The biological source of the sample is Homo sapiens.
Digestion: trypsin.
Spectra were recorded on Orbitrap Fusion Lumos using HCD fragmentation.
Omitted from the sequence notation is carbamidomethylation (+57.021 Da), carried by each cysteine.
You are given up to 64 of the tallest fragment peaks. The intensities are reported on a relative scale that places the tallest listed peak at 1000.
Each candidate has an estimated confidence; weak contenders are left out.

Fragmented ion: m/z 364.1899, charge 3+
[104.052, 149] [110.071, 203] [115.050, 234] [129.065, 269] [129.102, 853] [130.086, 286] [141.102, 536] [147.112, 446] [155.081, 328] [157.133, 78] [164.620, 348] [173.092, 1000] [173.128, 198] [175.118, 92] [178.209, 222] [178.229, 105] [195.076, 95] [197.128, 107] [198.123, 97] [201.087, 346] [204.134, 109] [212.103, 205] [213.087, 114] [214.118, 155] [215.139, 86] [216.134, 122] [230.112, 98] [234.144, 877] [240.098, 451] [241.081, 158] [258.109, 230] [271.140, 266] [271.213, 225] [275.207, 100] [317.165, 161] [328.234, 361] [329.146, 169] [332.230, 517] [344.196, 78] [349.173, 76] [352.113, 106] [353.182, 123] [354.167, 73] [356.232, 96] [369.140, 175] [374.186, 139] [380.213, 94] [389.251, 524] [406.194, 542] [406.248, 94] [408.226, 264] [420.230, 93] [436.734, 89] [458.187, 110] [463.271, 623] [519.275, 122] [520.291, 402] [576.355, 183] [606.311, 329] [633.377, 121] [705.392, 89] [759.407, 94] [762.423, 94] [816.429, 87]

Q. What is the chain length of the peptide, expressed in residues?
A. 8 amino acid residues.

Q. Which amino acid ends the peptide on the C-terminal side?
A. Lysine, i.e. K.

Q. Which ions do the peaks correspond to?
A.
M immonium: 104.05
y1-H2O: 129.10
y1-NH3: 130.09
y1: 147.11
a2: 173.09
b2: 201.09
b3: 329.15
y2: 389.25
y6-H2O++: 436.73
b4: 458.19
y3: 520.29
y4: 633.38
y5: 762.42

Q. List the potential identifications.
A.
1. AEQEIMK(gg)K | 99%

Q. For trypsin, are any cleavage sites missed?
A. Zero missed sites.

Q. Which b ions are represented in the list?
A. b2, b3 and b4.